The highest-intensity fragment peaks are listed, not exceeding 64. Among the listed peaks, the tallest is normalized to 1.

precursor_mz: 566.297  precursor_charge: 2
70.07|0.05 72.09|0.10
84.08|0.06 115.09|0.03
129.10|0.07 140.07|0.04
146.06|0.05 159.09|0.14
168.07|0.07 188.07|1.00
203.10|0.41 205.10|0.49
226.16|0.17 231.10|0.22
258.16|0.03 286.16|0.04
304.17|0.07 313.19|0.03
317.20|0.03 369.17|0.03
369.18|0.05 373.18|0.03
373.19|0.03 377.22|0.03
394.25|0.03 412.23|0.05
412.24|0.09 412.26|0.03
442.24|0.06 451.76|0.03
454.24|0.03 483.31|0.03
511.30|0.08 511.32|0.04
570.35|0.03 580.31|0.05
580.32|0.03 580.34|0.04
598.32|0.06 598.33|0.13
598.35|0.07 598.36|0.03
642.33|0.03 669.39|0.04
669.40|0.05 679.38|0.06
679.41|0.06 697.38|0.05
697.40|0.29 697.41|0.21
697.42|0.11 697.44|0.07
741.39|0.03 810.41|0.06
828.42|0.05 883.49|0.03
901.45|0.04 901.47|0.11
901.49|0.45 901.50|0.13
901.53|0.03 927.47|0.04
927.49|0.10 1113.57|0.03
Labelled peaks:
205.10 y1
304.17 y2
901.49 y7
231.10 b2
642.33 b5
741.39 b6
828.42 b7
927.49 b8
373.19 y3-18
883.49 y7-18
442.24 y7-18^2+
810.41 b7-18
203.10 a2
511.30 internal PKWV
598.33 internal PKWVS
159.09 Imm-W
Best candidate: TEPKWVSVW, secure, 99%
Calculated monoisotopic mass: 1130.5760 Da | Bonds covered: 5 of 8 | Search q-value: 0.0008 | From protein: Protein adenylyltransferase FICD (FICD, Q9BVA6) | Protein positions: 13-21 | Species: Homo sapiens | Residues the ladder does not order: T1-E2, P3-W5

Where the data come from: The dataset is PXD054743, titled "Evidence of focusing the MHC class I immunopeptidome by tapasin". Biological source: Homo sapiens. Sample details: strain: LCL 721.220; material: B-lymphoblast cell line; genotype: HLA-B*44:02 with tapasin; extract: MHC class I immunoaffinity purified peptides, acid eluted; fraction: 8. No protease was added before measurement. MS instrument: TripleTOF 5600.